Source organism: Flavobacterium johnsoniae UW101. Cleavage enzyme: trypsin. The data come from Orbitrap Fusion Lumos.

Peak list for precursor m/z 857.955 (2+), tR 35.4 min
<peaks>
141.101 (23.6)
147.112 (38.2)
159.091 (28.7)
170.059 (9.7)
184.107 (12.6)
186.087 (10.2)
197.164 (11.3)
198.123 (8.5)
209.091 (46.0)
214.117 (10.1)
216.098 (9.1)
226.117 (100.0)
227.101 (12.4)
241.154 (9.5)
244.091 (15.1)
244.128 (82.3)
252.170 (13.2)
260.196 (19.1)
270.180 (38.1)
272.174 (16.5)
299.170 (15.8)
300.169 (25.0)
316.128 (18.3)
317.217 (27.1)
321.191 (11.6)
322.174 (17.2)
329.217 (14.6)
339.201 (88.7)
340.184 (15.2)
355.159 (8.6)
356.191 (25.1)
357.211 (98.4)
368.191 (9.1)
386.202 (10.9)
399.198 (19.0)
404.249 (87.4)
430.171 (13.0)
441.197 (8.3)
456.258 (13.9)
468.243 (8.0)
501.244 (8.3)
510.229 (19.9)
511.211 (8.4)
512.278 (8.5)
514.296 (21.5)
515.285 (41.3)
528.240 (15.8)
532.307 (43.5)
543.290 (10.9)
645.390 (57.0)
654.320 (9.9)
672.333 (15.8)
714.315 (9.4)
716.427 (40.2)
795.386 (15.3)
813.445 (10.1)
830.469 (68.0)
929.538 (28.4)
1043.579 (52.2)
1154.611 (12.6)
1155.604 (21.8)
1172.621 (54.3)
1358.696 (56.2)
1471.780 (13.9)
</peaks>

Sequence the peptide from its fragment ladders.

Precursor m/z 857.955, charge 2+, neutral mass 1713.895 Da.

y series, read from the C-terminus, beginning at water plus a proton (19.018):
y1 147.112: +128.094 = K
y2 260.196: +113.084 = L/I
y3 317.217: +57.021 = G
y4 404.249: +87.032 = S
y5 532.307: +128.058 = Q
y6 645.390: +113.083 = L/I
y7 716.427: +71.037 = A
y8 830.469: +114.042 = N
y9 929.538: +99.069 = V
y10 1043.579: +114.041 = N
y11 1172.621: +129.042 = E
y12 1358.696: +186.075 = W
y13 1471.780: +113.084 = L/I
From the end of the y ladder to the whole peptide (MH+): 243.12 = a gap, perhaps D + K, or R + S

b ladder as read from the N-terminus, with a proton (1.007) as the base:
b2 244.128: +243.121 = a gap, perhaps D + K, or G + W, or R + S
b3 357.211: +113.083 = L/I
b4 543.290: +186.079 = W
b5 672.333: +129.043 = E

So far the sequence reads [gap 243.121]LWENVNALQSGLK, with masses in place of the unread parts. Read L as L or I.

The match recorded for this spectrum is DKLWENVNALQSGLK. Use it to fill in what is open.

The gap of 243.121 is DK, calculated 243.122.
The peptide's calculated mass is 1713.905 Da.

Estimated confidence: 99%
Annotated peaks:
147.112,y1
159.091,imm. W
186.087,int(NA)
214.117,int(NV)
216.098,int(QS)
226.117,b2-H2O
227.101,b2-NH3
244.091,int(EN)
244.128,b2
260.196,y2
272.174,int(LW-CO)
299.170,int(NAL)
300.169,int(LW)
316.128,int(WE)
317.217,y3
329.217,a3
339.201,b3-H2O
340.184,b3-NH3
357.211,b3
386.202,int(LQSG)
399.198,int(NVNA)
404.249,y4
430.171,int(WEN)
514.296,y5-H2O
515.285,y5-NH3
532.307,y5
543.290,b4
645.390,y6
654.320,b5-H2O
672.333,b5
716.427,y7
813.445,y8-NH3
830.469,y8
929.538,y9
1043.579,y10
1154.611,y11-H2O
1155.604,y11-NH3
1172.621,y11
1358.696,y12
1471.780,y13